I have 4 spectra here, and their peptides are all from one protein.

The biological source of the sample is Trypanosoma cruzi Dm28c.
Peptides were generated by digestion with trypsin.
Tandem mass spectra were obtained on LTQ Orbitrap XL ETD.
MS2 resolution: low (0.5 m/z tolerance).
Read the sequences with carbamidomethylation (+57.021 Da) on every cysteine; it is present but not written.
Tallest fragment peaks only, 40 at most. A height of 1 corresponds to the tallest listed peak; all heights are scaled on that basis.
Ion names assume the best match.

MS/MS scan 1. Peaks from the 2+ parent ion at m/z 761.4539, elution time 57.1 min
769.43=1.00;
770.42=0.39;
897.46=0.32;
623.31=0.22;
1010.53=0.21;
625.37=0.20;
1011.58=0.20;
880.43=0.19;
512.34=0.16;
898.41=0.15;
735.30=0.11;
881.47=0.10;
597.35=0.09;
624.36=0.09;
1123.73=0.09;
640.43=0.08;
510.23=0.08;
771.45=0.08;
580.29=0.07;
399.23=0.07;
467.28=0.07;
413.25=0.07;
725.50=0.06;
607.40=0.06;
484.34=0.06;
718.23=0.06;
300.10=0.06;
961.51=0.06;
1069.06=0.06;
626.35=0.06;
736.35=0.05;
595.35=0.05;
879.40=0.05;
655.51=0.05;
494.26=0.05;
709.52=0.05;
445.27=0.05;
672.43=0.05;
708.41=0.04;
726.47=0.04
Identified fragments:
m/z 445.27: y4
m/z 672.43: y7
m/z 769.43: y8
m/z 897.46: y9
m/z 1010.53: y10
m/z 1123.73: y11
m/z 399.23: b4
m/z 512.34: b5
m/z 625.37: b6
m/z 880.43: y9-NH3
m/z 494.26: b5-H2O
m/z 607.40: b6-H2O
m/z 735.30: b7-H2O
m/z 484.34: a5
m/z 725.50: a7
m/z 597.35: a6 or y6-H2O
m/z 626.35: b6 13C
m/z 770.42: y8 13C
m/z 881.47: y9-NH3 13C
m/z 898.41: y9 13C
Rank 1: IVGELLQPGGINALK 99%

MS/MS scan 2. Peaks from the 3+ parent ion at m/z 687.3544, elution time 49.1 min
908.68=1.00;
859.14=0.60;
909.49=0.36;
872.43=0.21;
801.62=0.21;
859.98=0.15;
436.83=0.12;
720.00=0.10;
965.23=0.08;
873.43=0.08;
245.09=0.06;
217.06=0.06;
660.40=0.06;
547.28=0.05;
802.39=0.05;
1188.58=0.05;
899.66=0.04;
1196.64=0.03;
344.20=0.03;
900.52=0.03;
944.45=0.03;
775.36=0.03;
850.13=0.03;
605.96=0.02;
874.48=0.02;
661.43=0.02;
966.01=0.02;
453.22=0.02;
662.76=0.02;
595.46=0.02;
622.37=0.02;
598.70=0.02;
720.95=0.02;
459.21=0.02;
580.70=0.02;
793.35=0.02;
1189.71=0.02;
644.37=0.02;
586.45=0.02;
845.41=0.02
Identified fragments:
m/z 547.28: y5
m/z 660.40: y6
m/z 775.36: y7
m/z 872.43: y8
m/z 436.83: y8 2+
m/z 1196.64: y11
m/z 598.70: y11 2+
m/z 662.76: y12 2+
m/z 720.00: y13 2+
m/z 801.62: y14 2+
m/z 859.14: y15 2+
m/z 908.68: y16 2+
m/z 965.23: y17 2+
m/z 245.09: b2
m/z 459.21: b4
m/z 622.37: b5
m/z 1188.58: b10
m/z 944.45: b8-NH3
m/z 661.43: y6 13C
m/z 873.43: y8 13C
m/z 1189.71: b10 13C
Rank 1: MLVDYNKPNLPDLGQQSK 99%

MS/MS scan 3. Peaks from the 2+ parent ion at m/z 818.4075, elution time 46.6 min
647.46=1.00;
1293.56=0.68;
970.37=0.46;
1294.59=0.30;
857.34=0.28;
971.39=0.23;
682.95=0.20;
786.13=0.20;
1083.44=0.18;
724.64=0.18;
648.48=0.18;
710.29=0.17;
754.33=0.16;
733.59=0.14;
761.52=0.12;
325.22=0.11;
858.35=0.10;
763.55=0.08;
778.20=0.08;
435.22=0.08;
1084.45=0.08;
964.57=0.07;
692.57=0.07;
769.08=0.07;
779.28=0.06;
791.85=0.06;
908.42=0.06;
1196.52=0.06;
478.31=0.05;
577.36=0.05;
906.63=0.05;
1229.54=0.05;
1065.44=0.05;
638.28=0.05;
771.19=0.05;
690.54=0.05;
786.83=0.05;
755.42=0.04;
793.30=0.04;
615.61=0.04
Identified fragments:
m/z 435.22: y5
m/z 710.29: y7
m/z 857.34: y8
m/z 970.37: y9
m/z 1083.44: y10
m/z 1196.52: y11
m/z 1293.56: y12
m/z 647.46: y12 2+
m/z 682.95: y13 2+
m/z 733.59: y14 2+
m/z 769.08: y15 2+
m/z 1065.44: y10-H2O
m/z 325.22: b4-H2O
m/z 761.52: b8-H2O
m/z 908.42: b9-H2O
m/z 858.35: y8 13C
m/z 971.39: y9 13C
m/z 1084.45: y10 13C
m/z 1294.59: y12 13C
Rank 1: VATAPLIIM(ox)CDGGSSK 99%

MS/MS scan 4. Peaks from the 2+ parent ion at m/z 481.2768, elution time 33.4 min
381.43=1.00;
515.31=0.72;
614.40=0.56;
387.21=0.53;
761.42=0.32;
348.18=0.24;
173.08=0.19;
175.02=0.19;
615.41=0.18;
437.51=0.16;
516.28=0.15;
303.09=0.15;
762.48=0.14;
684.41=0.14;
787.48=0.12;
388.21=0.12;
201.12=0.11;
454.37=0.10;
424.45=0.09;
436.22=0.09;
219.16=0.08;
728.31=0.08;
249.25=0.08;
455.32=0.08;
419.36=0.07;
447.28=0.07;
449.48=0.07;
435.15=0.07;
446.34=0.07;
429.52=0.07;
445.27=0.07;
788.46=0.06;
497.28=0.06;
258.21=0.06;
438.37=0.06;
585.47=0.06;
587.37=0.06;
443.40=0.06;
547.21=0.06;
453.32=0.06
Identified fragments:
m/z 175.02: y1
m/z 387.21: y3
m/z 515.31: y4
m/z 258.21: y4 2+
m/z 614.40: y5
m/z 761.42: y6
m/z 381.43: y6 2+
m/z 201.12: b2
m/z 348.18: b3
m/z 447.28: b4
m/z 787.48: b7
m/z 497.28: y4-H2O
m/z 173.08: a2
m/z 419.36: a4
m/z 388.21: y3 13C
m/z 516.28: y4 13C
m/z 615.41: y5 13C
m/z 762.48: y6 13C
m/z 788.46: b7 13C
Rank 1: SLFVKPDR 99%

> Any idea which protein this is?
Squalene monooxygenase (TCDM_04105, V5BRL1).

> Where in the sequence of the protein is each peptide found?
SLFVKPDR (65-72), IVGELLQPGGINALK (73-87), VATAPLIIMCDGGSSK (209-224), MLVDYNKPNLPDLGQQSK (280-297).

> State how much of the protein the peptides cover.
That is 57 of 572 residues, so 10%.